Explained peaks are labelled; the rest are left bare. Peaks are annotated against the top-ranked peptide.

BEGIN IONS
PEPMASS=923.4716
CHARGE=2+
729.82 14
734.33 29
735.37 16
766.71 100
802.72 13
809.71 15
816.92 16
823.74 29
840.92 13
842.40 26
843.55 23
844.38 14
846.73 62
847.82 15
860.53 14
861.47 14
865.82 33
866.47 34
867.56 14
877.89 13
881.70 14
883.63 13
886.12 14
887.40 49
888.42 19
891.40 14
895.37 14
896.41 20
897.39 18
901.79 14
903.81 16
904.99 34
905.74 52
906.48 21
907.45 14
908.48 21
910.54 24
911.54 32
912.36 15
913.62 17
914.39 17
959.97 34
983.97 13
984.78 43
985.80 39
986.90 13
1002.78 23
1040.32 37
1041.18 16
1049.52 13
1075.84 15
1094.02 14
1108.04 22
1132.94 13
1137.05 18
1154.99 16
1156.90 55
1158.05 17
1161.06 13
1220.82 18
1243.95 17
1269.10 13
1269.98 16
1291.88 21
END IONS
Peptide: unassigned
Measured neutral mass: 1844.929 Da

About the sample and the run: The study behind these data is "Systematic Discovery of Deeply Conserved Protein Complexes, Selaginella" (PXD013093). The sample was obtained from Selaginella moellendorffii. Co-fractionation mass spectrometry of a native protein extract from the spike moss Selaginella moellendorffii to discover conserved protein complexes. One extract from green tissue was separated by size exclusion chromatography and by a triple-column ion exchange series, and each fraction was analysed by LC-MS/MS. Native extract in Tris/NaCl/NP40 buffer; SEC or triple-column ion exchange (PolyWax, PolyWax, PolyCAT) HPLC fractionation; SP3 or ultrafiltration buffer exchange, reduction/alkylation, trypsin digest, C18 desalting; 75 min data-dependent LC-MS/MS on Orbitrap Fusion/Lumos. Recorded for this sample: run type: fraction series; material: green tissue; extract: native protein extract, size exclusion chromatography; fraction: SEC fraction 20. The protease used was trypsin. MS instrument: Orbitrap Fusion Lumos. Fragments were measured at unit resolution, so match them within 0.5 m/z.